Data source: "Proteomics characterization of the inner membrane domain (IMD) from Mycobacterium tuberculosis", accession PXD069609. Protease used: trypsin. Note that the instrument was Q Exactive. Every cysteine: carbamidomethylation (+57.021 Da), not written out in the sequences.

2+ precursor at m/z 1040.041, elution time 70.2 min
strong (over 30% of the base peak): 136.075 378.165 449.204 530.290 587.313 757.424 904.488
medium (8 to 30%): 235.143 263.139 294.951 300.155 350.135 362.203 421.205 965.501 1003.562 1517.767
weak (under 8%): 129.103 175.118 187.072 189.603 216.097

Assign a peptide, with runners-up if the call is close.
YVDAIDANTIVFGIGPAGTGK (near certain, 99%)

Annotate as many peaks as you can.
y4 at 362.203 | y6 at 530.290 | y7 at 587.313 | y9 at 757.424 | y10 at 904.488 | y11 at 1003.562 | y16 at 1517.767 | b2 at 263.139 | b3 at 378.165 | b4 at 449.204 | y1-H2O at 129.103 | a2 at 235.143 | a4 at 421.205 | int(DA) at 187.072 | int(NT) at 216.097 | int(DAI) at 300.155 | Imm-Y at 136.075

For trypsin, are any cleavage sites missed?
Missed sites: 0.

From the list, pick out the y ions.
y4, y6, y7, y9, y10, y11 and y16.

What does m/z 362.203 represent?
Ion y4 is the peak at m/z 362.203: the last 4 residues (GTGK), charge 1+.

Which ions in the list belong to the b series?
b2, b3 and b4.